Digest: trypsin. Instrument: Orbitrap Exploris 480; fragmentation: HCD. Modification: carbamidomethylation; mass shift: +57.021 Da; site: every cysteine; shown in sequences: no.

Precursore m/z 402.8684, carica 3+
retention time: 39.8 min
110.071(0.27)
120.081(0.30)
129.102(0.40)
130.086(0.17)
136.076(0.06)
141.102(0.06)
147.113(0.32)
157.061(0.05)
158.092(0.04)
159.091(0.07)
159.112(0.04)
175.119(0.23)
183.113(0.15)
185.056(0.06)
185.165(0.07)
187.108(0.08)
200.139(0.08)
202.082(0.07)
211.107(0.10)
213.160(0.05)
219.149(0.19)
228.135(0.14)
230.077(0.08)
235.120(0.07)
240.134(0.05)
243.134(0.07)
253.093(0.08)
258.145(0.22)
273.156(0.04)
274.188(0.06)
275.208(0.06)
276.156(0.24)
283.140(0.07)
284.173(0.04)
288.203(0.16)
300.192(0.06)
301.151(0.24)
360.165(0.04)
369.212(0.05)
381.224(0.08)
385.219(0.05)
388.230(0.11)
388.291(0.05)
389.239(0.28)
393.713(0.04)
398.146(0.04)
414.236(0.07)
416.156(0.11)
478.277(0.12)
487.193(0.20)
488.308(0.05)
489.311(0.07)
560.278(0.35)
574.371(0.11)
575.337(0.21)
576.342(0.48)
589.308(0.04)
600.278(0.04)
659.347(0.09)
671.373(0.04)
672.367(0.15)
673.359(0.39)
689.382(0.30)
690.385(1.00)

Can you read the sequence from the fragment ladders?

Precursor at m/z 402.8684 and 3+, hence neutral mass 1205.583 Da.

y series, C-terminal residue first, counted from water plus a proton (19.018):
y1 147.113: +128.095 = K
y2 284.173: +137.060 = H
y3 381.224: +97.051 = P
y4 478.277: +97.053 = P
Last y ion to whole peptide (MH+): 728.31 = residues not identified by this step

b ladder, starting at 1.007 for a proton, read from the N-terminus:
b2 253.093: +252.086 = a gap, perhaps D + H
b3 416.156: +163.063 = Y
b4 487.193: +71.037 = A
b5 600.278: +113.085 = L/I

The complement of y 478.277 lies 129.04 from b 600.278: E

That gives (252.086 Da)YALEPPHK; these steps do not settle the rest. Leu and Ile weigh the same, so both are written L.

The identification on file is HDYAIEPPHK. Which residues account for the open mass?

HD accounts for the 252.086 gap (calc. 252.086).
The peptide's calculated mass is 1205.583 Da.

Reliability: 0.99
Annotation:
147.113 → y1
284.173 → y2
381.224 → y3
478.277 → y4
253.093 → b2
416.156 → b3
487.193 → b4
600.278 → b5
129.102 → y1-18
130.086 → y1-17
589.308 → y5-18
398.146 → b3-18
110.071 → Imm-H
136.076 → Imm-Y